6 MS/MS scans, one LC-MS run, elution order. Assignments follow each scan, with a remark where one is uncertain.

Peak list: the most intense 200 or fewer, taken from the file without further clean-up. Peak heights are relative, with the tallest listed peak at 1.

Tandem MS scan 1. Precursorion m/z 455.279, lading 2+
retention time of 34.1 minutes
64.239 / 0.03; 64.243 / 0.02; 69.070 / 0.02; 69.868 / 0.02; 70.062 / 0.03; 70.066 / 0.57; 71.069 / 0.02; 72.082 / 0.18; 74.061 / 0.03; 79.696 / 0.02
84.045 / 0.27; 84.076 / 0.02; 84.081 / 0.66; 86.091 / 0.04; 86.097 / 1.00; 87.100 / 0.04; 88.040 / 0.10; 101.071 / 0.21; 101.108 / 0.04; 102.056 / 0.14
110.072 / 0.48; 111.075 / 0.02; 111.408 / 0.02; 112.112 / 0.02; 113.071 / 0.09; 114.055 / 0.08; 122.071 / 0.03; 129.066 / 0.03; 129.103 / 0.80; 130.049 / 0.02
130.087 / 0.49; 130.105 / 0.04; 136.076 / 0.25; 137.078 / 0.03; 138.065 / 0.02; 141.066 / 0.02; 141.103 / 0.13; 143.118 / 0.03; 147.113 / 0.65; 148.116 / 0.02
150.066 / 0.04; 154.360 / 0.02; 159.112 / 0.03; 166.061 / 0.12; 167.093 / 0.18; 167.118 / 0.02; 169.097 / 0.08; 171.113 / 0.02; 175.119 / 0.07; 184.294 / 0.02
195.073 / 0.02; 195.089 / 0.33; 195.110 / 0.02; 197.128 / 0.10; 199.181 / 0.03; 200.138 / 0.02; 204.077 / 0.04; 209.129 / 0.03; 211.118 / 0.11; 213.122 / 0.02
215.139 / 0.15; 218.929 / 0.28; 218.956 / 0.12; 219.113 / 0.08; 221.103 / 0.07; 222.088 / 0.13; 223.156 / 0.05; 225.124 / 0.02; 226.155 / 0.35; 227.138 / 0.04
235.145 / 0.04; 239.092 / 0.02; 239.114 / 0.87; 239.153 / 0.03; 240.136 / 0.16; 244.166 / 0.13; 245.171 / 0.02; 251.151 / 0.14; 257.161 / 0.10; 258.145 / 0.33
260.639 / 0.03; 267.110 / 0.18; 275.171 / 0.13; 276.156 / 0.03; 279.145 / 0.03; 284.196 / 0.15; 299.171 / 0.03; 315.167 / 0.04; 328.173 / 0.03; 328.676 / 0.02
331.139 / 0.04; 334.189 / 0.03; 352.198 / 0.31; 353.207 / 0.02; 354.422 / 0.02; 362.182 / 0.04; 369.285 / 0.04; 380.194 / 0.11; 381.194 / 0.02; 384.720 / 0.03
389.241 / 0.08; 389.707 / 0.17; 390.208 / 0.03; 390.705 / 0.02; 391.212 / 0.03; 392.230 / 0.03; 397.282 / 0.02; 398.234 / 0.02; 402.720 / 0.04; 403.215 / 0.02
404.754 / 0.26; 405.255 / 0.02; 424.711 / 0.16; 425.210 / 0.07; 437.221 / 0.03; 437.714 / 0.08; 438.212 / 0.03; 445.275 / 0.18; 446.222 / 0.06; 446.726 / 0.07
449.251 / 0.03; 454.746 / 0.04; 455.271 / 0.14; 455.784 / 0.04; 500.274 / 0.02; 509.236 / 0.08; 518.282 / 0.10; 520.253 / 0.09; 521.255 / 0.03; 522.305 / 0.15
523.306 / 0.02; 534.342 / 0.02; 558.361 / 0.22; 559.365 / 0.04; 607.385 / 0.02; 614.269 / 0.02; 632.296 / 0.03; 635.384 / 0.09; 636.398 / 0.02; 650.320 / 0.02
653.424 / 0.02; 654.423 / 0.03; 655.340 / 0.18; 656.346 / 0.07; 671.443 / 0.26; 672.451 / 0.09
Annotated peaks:
immonium L/I: 86.097
b(2): 239.114
y(1)-18: 129.103
immonium K-17: 84.081
y(1): 147.113
y(1)-17: 130.087
immonium H: 110.072
y(2)-17: 258.145
b(3): 352.198
immonium Q-17: 84.045
y(7)(2+): 404.754
y(6): 671.443
y(5): 558.361
immonium Q: 101.071
y(4): 445.275
int(LLG): 284.196
b(5): 522.305
y(2): 275.171
a(2): 211.118
y(2)-18: 257.161
b(6): 635.384
y(6) isotope: 672.451
b(2)-18: 221.103
y(1)-18 isotope: 130.105
y(5) isotope: 559.365
immonium K: 101.108
immonium L/I isotope: 87.100
a(1): 74.061
y(6)-17: 654.423
int(GLQ): 299.171
b(3)-18: 334.189
int(LLGL): 397.282
b(5) isotope: 523.306
y(1) isotope: 148.116
y(7)(2+) isotope: 405.255
immonium H isotope: 111.075
Suggested sequence: THLLGLQK
Assignment confidence: 99%
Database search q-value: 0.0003

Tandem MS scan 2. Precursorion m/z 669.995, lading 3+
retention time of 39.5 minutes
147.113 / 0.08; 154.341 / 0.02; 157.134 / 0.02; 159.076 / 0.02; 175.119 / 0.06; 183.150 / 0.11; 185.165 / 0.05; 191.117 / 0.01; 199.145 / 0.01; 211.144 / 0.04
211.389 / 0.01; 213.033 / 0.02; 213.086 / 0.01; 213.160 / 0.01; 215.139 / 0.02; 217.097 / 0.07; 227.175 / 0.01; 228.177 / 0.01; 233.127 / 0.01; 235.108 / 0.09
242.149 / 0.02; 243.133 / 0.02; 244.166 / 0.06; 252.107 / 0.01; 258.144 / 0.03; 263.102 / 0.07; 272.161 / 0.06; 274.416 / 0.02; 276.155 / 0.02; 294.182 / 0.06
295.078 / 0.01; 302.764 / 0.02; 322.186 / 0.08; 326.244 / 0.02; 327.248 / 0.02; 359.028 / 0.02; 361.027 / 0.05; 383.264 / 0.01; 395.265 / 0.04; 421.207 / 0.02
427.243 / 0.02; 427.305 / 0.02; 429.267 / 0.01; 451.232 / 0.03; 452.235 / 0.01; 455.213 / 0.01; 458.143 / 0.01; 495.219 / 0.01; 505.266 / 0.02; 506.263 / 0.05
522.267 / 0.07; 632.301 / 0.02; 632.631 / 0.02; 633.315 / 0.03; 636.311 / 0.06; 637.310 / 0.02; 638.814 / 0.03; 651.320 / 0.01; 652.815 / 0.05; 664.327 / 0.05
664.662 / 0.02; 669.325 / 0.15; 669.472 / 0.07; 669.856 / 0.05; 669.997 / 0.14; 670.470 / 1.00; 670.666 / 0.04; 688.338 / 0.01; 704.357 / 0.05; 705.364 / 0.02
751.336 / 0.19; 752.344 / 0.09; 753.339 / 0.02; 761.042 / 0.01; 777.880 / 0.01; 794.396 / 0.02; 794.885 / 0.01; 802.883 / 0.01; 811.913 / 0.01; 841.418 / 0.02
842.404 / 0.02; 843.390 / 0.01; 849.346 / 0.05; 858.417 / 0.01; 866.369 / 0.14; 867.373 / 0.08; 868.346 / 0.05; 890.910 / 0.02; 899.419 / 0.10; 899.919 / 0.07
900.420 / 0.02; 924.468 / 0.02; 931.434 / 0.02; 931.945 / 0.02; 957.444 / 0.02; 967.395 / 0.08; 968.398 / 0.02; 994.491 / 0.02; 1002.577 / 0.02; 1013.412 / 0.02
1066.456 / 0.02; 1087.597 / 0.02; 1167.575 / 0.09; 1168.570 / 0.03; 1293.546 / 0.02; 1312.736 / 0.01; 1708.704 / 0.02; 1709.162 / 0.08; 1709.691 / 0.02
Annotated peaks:
p(3+): 669.997
a(2): 183.150
y(15)(2+): 899.419
b(10): 1167.575
y(1): 147.113
y(15)(2+) isotope: 899.919
y(6): 704.357
p-17(3+): 664.327
b(11)(2+): 652.815
b(2): 211.144
y(2)-18: 258.144
y(5): 633.315
b(10) isotope: 1168.570
y(7)(2+): 421.207
y(7): 841.418
y(2): 276.155
y(15)-17(2+): 890.910
y(4): 505.266
y(15)(2+) 2nd isotope: 900.420
p-17(3+) isotope: 664.662
y(6) isotope: 705.364
b(16)(2+): 931.434
b(8): 924.468
b(4): 455.213
b(12)(2+): 688.338
b(15)-17(2+): 858.417
b(14)(2+): 802.883
Suggested sequence: (+26)-LADELRAEQDHAQTQEK
Assignment confidence: 80%

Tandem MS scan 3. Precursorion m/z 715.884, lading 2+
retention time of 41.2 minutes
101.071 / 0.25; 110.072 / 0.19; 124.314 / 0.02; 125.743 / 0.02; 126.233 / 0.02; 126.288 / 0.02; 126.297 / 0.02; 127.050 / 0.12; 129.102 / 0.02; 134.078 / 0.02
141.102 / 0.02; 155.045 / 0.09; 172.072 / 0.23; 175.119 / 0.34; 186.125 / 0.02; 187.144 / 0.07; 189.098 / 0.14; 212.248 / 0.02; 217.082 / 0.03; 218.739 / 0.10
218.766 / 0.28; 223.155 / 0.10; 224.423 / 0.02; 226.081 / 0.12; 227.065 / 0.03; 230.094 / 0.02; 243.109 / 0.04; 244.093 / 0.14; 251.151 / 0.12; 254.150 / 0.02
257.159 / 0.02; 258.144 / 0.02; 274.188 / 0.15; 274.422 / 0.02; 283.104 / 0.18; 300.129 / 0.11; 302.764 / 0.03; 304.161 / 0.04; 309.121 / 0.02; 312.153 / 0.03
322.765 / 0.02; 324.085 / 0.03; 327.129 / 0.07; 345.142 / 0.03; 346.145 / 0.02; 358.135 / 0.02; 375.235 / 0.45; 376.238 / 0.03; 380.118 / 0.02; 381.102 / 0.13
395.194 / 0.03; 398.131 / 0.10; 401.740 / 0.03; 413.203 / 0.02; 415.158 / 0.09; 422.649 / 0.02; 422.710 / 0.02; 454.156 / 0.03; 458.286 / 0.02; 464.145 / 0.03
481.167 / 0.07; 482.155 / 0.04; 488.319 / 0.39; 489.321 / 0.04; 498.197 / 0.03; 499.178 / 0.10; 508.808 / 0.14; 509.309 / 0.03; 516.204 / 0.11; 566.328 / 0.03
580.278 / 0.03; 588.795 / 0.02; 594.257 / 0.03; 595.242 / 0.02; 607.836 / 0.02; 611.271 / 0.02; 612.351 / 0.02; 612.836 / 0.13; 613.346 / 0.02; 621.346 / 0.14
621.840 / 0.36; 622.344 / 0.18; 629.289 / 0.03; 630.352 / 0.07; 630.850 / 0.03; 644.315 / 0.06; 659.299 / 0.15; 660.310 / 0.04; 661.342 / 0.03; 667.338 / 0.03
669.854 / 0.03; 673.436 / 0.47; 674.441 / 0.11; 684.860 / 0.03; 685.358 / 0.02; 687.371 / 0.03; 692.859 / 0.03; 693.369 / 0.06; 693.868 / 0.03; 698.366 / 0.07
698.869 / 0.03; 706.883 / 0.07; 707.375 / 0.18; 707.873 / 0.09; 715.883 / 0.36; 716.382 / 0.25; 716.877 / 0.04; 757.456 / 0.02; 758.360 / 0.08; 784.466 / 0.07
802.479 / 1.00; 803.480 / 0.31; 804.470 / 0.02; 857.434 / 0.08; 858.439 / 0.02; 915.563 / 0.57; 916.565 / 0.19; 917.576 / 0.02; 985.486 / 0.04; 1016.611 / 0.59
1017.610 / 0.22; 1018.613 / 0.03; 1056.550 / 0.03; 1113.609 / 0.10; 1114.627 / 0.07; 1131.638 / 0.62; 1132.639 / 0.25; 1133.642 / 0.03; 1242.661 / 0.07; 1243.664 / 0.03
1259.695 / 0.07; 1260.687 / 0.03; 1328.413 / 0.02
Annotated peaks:
y(6): 802.479
y(9): 1131.638
y(8): 1016.611
y(7): 915.563
y(5): 673.436
y(3): 375.235
y(4): 488.319
p(2+): 715.883
y(10)-17(2+): 621.840
y(1): 175.119
y(6) isotope: 803.480
p(2+) isotope: 716.382
y(9) isotope: 1132.639
immonium Q: 101.071
b(2): 172.072
y(8) isotope: 1017.610
y(7) isotope: 916.565
p-17(2+): 707.375
b(3)-17: 283.104
y(10)-17(2+) isotope: 622.344
y(2): 274.188
int(QD): 244.093
y(10)-18(2+): 621.346
y(8)(2+): 508.808
y(5) isotope: 674.441
b(3): 300.129
b(5): 516.204
b(4)-17: 398.131
b(5)-17: 499.178
b(4): 415.158
p-17(2+) isotope: 707.873
b(2)-17: 155.045
p-18(2+): 706.883
y(10)(2+): 630.352
y(10)-17: 1242.661
int(QDT-18): 327.129
y(10): 1259.695
y(6)-18: 784.466
y(4) isotope: 489.321
int(NQ): 243.109
y(8)(2+) isotope: 509.309
y(8) 2nd isotope: 1018.613
y(9)(2+): 566.328
b(5)-18: 498.197
y(10)-17 isotope: 1243.664
y(9) 2nd isotope: 1133.642
y(3) isotope: 376.238
int(DT): 217.082
y(6)(2+): 401.740
y(11)(2+): 687.371
int(QDT): 345.142
y(10)(2+) isotope: 630.850
b(6): 629.289
y(7)(2+): 458.286
y(7) 2nd isotope: 917.576
int(NQD): 358.135
y(2)-17: 257.159
Suggested sequence: GNQDTIEK(cam)LTVR
Assignment confidence: 75%

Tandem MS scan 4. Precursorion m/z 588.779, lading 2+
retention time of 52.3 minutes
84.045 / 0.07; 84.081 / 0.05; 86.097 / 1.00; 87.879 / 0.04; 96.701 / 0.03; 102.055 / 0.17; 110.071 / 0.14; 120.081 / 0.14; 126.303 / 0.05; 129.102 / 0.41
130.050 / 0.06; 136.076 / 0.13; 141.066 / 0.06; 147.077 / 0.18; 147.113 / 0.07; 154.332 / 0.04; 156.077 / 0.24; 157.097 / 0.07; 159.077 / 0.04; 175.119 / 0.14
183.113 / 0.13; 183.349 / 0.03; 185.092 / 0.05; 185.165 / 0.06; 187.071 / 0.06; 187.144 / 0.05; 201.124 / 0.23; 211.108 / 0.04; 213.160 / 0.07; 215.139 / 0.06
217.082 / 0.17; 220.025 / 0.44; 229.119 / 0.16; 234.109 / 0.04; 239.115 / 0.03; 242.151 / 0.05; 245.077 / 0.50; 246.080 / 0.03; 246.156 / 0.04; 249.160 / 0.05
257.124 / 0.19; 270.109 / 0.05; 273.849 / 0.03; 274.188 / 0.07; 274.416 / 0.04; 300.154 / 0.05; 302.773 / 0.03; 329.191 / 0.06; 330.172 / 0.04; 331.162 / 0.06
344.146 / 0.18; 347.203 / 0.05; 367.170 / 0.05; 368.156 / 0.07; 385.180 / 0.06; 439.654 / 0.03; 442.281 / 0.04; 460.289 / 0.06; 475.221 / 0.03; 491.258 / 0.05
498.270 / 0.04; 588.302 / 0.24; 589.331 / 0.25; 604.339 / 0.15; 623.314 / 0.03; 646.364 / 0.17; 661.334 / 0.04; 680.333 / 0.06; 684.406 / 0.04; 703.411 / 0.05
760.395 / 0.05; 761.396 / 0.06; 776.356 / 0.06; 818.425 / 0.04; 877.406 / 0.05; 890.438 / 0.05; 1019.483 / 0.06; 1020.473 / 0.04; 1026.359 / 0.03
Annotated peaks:
immonium L/I: 86.097
y(1): 156.077
y(2): 257.124
immonium H: 110.071
immonium Y: 136.076
y(3)-17: 368.156
immonium Q-17: 84.045
y(6): 776.356
y(3): 385.180
b(2): 187.071
y(3)-18: 367.170
y(7): 877.406
b(3): 300.154
y(5): 661.334
y(4): 498.270
a(2): 159.077
y(2)-18: 239.115
Suggested sequence: ADLTDYIQTH
Assignment confidence: 99%
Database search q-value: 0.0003

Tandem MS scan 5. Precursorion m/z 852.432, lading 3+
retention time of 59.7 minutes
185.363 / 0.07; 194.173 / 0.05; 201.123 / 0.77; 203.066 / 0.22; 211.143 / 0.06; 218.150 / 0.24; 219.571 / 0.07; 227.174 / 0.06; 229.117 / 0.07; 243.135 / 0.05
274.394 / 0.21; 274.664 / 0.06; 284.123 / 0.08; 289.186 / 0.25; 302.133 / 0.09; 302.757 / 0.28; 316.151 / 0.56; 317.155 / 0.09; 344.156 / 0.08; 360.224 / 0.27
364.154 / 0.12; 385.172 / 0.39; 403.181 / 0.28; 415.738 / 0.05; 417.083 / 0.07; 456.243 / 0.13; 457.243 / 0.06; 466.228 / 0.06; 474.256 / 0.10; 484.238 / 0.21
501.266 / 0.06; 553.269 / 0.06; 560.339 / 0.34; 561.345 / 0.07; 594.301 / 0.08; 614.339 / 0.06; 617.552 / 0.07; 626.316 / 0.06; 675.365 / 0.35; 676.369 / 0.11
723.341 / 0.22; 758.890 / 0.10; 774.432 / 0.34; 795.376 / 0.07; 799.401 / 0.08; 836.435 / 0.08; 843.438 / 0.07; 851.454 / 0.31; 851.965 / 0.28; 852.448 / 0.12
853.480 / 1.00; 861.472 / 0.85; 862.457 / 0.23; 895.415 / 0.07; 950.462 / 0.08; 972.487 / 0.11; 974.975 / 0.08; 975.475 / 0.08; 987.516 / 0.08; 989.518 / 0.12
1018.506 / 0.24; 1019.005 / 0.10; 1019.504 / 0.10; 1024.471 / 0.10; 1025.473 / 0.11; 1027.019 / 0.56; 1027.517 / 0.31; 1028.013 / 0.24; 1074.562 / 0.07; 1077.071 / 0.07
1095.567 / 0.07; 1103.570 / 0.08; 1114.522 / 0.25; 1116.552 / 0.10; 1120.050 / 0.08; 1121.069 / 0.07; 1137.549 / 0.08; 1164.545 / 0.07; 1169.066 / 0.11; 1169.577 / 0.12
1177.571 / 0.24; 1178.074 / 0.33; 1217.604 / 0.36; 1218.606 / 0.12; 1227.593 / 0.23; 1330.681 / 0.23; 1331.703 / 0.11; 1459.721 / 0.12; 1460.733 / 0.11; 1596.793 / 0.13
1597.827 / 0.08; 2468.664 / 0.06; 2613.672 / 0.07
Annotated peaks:
y(9): 861.472
b(2): 201.123
y(19)(2+): 1027.019
b(3): 316.151
b(4)-18: 385.172
y(12): 1217.604
y(7): 675.365
y(8): 774.432
y(6): 560.339
y(22)(2+) isotope: 1178.074
y(19)(2+) isotope: 1027.517
b(4): 403.181
y(4): 360.224
y(3): 289.186
y(2): 218.150
y(22)(2+): 1177.571
y(19)-17(2+): 1018.506
y(19)(2+) 2nd isotope: 1028.013
y(13): 1330.681
int(DS): 203.066
b(5)-18: 484.238
y(15): 1596.793
y(10): 989.518
b(22)(2+) isotope: 1169.577
y(12) isotope: 1218.606
y(14): 1459.721
y(10)-17: 972.487
b(22)(2+): 1169.066
y(14) isotope: 1460.733
y(7) isotope: 676.369
y(19)-17(2+) 2nd isotope: 1019.504
y(19)-17(2+) isotope: 1019.005
b(3) isotope: 317.155
int(DSV): 302.133
y(11): 1103.570
int(SQQ): 344.156
int(DSV-18): 284.123
y(18)-17(2+) isotope: 975.475
y(21)(2+): 1120.050
y(18)-17(2+): 974.975
y(6) isotope: 561.345
int(LD): 229.117
int(EI): 243.135
Suggested sequence: SLDSVSQQLHEINNQSVDSLAAAK selected as M+1
Assignment confidence: 99%
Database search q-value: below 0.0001

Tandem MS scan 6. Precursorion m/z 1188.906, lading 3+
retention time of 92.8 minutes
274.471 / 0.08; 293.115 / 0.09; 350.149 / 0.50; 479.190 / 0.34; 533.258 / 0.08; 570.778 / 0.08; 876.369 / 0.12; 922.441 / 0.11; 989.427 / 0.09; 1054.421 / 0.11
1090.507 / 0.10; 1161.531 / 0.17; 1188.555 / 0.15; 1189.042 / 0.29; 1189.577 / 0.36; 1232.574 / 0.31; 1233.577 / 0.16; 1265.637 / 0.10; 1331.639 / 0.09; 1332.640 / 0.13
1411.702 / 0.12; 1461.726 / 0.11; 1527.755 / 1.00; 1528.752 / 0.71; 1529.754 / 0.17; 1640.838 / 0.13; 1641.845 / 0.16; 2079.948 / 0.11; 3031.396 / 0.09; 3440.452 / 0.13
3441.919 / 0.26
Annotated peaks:
y(13): 1527.755
y(13) isotope: 1528.752
b(2): 350.149
b(3): 479.190
y(10): 1232.574
y(9): 1161.531
y(13) 2nd isotope: 1529.754
y(14) isotope: 1641.845
y(10) isotope: 1233.577
y(14): 1640.838
y(11) isotope: 1332.640
y(6): 876.369
y(24)(2+): 1411.702
y(22)(2+): 1265.637
y(8): 1090.507
y(11): 1331.639
int(EY): 293.115
Suggested sequence: YWEYVYEDSM(ox)DLIAKLPVVAATIYC(cam)NTYR selected as M+2
Assignment confidence: 90%
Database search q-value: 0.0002

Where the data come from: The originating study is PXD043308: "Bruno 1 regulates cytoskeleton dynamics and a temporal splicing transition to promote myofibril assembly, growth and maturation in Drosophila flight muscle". Organism: Drosophila melanogaster. The protease used was trypsin. Data were collected with HCD fragmentation on Q Exactive HF.